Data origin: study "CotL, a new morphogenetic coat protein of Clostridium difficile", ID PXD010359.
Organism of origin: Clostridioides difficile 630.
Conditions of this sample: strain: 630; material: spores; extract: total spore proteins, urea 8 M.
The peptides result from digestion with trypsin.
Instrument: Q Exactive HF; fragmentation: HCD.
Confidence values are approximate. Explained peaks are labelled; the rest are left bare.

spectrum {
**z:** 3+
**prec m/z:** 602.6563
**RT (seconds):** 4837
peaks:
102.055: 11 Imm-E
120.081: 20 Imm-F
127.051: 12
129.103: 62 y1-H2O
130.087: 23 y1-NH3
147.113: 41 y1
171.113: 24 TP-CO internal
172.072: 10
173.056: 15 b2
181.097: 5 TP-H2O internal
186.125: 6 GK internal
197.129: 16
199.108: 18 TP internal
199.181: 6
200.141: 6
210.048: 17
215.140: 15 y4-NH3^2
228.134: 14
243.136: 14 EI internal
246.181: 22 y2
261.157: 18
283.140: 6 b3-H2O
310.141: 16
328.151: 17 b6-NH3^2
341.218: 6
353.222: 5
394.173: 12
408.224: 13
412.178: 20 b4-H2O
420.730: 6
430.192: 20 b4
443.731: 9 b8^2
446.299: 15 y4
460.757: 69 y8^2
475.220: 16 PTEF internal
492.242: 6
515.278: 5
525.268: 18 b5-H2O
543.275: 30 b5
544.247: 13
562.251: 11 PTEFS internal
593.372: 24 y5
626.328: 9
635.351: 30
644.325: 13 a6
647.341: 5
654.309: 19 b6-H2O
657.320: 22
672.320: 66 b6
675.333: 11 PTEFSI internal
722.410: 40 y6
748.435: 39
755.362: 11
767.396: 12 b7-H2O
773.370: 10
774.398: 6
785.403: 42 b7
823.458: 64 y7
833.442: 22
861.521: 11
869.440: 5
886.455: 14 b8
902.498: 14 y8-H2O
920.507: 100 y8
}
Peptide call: N(deam)GKEIELTPTEFSIVK [98%]
Chemical formula: C81H132N18O28 | Monoisotopic mass: 1804.9458 Da | Bond coverage: 12 of 15 | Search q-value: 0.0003 | Protein match: Stage 0 sporulation protein A homolog (CD630_17820, Q186Z2) | Position in protein: 163-178 | Organism: Clostridioides difficile | Residues whose order the peaks leave open: N1-G2, K3-E4, S13-I14